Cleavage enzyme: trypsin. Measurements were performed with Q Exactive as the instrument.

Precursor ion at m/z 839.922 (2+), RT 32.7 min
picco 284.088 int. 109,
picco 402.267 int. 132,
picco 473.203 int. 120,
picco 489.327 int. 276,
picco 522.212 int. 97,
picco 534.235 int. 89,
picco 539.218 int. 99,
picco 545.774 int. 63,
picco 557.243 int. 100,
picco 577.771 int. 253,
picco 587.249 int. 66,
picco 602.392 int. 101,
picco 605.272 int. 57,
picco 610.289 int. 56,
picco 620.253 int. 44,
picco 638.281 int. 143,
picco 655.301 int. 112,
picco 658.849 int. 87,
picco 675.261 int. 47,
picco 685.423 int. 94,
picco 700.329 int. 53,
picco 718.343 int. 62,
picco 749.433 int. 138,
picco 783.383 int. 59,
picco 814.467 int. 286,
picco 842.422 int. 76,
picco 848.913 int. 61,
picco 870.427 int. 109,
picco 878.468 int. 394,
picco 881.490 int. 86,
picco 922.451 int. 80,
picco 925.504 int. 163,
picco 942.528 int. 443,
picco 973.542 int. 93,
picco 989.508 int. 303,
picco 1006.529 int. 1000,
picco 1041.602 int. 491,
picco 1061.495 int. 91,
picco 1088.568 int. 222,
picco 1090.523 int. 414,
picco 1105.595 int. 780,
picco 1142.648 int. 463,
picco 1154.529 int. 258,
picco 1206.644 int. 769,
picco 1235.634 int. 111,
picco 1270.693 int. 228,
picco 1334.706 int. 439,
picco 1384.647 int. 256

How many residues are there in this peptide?
15 residues in total.

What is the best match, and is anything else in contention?
TNEQTVQEM[+15.9949]LSLAAK
How sure: almost certain, 99%

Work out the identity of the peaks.
1006.529 y9; 1105.595 y10; 1206.644 y11; 1041.602 y10-CH4SO; 1142.648 y11-CH4SO; 942.528 y9-CH4SO; 1334.706 y12; 878.468 y8; 989.508 y9-NH3; 814.467 y8-CH4SO; 1088.568 y10-NH3; 749.433 y7; 402.267 y4; 473.203 b4; 655.301 b6-H2O; 602.392 y6; 685.423 y7-CH4SO; 658.849 y12-H2O 2+

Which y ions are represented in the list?
y4, y6, y7, y8, y9, y10, y11 and y12.

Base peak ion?
The ion at m/z 1006.529 is y9, corresponding to the last 9 residues (QEMLSLAAK), charge 1+.